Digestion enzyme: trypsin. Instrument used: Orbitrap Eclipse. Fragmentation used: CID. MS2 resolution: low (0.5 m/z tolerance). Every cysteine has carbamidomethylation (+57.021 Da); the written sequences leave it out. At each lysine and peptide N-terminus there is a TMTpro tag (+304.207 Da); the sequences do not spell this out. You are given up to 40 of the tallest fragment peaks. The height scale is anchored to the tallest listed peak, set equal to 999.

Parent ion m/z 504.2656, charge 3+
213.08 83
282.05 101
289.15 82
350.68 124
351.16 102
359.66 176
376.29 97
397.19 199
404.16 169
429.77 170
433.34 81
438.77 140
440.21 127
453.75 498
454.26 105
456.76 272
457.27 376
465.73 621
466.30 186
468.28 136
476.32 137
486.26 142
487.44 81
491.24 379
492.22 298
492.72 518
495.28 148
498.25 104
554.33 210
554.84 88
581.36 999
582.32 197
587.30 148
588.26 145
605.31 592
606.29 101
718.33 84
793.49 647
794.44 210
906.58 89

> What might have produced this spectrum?
YLPDLNSDNR, secure

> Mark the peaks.
289.15 (y2); 404.16 (y3); 491.24 (y4); 605.31 (y5); 718.33 (y6); 359.66 (y6^2); 465.73 (y8^2); 468.28 (b1); 581.36 (b2); 793.49 (b4); 906.58 (b5); 453.75 (b5^2); 554.33 (b7^2); 587.30 (y5-18); 350.68 (y6-18^2); 456.76 (y8-18^2); 440.21 (a1); 498.25 (precursor-18^3); 582.32 (b2 13C); 606.29 (y5 13C); 794.44 (b4 13C)